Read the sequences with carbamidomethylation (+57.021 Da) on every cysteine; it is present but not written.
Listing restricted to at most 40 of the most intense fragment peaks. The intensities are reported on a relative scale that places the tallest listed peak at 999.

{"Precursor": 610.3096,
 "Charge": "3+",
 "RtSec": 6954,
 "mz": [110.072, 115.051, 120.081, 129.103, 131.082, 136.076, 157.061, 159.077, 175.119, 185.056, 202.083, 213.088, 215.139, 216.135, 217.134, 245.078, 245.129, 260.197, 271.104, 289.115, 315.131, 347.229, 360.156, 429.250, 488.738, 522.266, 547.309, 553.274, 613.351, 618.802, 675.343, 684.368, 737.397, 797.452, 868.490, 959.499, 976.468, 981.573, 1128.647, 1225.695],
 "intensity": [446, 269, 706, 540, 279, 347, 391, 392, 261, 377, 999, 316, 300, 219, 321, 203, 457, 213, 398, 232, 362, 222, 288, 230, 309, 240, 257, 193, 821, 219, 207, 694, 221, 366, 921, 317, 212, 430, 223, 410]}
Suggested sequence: SNSAEDPFIAIHAESKL
Conf.: 0.99
Monoisotopic mass: 1827.9003 Da
Error: +3.6 ppm
Stretches of unproven order: S1-N2, E5-D6, A13-E14, K16-L17
Ions assigned: 260.197 is y2, 347.229 is y3, 547.309 is y5, 684.368 is y6, 797.452 is y7, 868.490 is y8, 981.573 is y9, 1128.647 is y10, 1225.695 is y11, 613.351 is y11^2, 202.083 is b2, 289.115 is b3, 360.156 is b4, 185.056 is b2-NH3, 271.104 is b3-H2O, 131.082 is internal SA-CO, 159.077 is internal SA, 213.088 is internal DP, 216.135 is internal SK, 217.134 is internal PF-CO, 245.078 is internal ED, 245.129 is internal PF, 429.250 is internal PFIA, 110.072 is H immonium, 120.081 is F immonium

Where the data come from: Organism: Homo sapiens. Sample conditions: material: stimulated saliva; extract: LysC and trypsin digest; method: nano-LC C18 reversed phase, Q Exactive HF, top12 DDA HCD. Fragmentation was done with HCD.